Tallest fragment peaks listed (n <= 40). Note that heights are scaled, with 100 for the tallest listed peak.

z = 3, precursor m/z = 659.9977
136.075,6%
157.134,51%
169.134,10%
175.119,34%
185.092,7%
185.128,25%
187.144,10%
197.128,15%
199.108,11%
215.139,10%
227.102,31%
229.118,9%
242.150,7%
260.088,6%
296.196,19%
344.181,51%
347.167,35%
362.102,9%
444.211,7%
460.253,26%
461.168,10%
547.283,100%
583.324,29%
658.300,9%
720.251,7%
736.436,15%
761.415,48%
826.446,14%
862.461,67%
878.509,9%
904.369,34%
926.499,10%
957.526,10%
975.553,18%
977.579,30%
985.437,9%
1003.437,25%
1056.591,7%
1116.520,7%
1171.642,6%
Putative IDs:
* ALGSDVDMDVLTTLSLGDR (99%)
Theoretical neutral mass: 1976.9725 Da; Mass error: -0.6 ppm; Taxon: Homo sapiens; Neutral mass: 1976.971 Da; Order not fixed by the main ion series: A1-L2, S4-D5, V6-D7, M8-D9, T13-L14, G17-D18
Peak assignments:
136.075,6% [?]
157.134,51% [a2]
169.134,10% [?]
175.119,34% [y1]
185.092,7% [?]
185.128,25% [b2]
187.144,10% [int. LT-CO]
197.128,15% [int. LT-H2O]
199.108,11% [?]
215.139,10% [int. LT]
227.102,31% [?]
229.118,9% [?]
242.150,7% [b3]
260.088,6% [int. GSD]
296.196,19% [?]
344.181,51% [?]
347.167,35% [y3]
362.102,9% [int. DMD]
444.211,7% [b5]
460.253,26% [y4]
461.168,10% [int. DVDM]
547.283,100% [y5]
583.324,29% [?]
658.300,9% [b7]
720.251,7% [?]
736.436,15% [?]
761.415,48% [y7]
826.446,14% [?]
862.461,67% [y8]
878.509,9% [?]
904.369,34% [b9]
926.499,10% [?]
957.526,10% [y9-H2O]
975.553,18% [y9]
977.579,30% [?]
985.437,9% [b10-H2O]
1003.437,25% [b10]
1056.591,7% [y10-H2O]
1116.520,7% [b11]
1171.642,6% [y11-H2O]

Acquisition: Taxon: Homo sapiens. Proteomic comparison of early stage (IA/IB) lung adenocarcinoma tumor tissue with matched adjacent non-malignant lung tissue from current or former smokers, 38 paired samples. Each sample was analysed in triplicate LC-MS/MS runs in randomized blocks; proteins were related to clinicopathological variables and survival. Experimental condition: material: lung tissue; clinical group: adjacent non-malignant lung tissue; method: nanoLC-MS/MS, Q Exactive Plus, data-dependent, label-free. Fragmentation technique: HCD.